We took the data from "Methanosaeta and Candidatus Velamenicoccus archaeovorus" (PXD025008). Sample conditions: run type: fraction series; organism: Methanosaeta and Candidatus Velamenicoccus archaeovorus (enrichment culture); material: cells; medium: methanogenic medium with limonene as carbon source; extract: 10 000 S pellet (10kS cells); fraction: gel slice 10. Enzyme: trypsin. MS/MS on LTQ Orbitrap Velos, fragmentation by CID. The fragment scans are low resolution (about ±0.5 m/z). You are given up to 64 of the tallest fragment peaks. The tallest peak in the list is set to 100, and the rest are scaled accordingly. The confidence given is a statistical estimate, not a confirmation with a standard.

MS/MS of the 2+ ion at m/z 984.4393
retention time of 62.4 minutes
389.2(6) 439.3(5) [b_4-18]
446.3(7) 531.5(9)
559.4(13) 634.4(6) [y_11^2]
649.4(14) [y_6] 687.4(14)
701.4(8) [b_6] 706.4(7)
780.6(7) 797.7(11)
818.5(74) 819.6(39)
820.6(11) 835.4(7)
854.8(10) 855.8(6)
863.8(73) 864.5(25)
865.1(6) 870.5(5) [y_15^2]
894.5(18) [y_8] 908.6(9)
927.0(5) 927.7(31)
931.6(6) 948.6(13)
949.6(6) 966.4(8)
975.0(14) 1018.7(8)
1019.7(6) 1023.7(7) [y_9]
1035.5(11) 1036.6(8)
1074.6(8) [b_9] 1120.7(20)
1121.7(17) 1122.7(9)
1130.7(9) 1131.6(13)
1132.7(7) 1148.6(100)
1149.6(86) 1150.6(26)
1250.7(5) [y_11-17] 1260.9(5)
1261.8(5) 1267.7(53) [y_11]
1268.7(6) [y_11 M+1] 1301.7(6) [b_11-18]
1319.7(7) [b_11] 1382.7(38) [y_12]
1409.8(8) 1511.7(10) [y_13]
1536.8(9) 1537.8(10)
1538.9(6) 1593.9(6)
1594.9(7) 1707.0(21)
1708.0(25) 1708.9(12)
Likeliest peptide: EVDLEDPFENMGAQM[Oxidation]VK
Confidence in the match: near certain
Molecular formula: C83H130N20O31S2; Precursor error: -0.6 ppm; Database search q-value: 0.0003